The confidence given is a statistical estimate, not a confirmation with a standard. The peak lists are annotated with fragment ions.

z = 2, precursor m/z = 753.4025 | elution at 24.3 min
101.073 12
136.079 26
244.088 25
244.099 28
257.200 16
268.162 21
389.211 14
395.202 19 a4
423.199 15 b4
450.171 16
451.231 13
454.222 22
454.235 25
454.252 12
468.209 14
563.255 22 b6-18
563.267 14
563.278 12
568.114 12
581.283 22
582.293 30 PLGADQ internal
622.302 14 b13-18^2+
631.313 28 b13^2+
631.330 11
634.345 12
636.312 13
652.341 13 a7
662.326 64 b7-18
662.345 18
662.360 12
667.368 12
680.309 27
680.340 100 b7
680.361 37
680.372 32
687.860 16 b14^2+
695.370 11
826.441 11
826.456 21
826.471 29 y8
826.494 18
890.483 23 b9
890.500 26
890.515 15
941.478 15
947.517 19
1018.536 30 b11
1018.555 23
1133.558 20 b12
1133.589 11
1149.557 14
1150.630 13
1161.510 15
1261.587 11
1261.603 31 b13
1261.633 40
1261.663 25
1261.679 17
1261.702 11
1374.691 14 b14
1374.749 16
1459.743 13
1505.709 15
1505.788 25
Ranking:
1) LDGHGTVPLGADQIL (confidence 0.99)
Mods: none; Elemental formula: C66H108N18O22; Calculated monoisotopic mass: 1504.7886 Da; Error: +1.3 ppm; Matched intensity: 35%; Bond coverage: 7 of 14; Protein's organism: Homo sapiens; Measured neutral mass: 1504.790 Da; Residues the ladder does not order: L1-H4, G5-V7, P8-L9, G10-A11

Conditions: This one is from Homo sapiens. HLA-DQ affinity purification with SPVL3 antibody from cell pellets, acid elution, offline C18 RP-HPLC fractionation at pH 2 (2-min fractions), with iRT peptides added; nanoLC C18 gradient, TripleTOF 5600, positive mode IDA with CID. Conditions of this sample: run type: fraction series; strain: IHW09090; material: HLA-homozygous B lymphoblastoid cells; medium: RPMI with 15% fetal bovine serum and sodium pyruvate; extract: HLA-DQ-bound peptides (SPVL3 antibody affinity eluate); fraction: RP-HPLC fraction 22. A protease was not used on the sample before the peptides were measured. Spectra from TripleTOF 5600.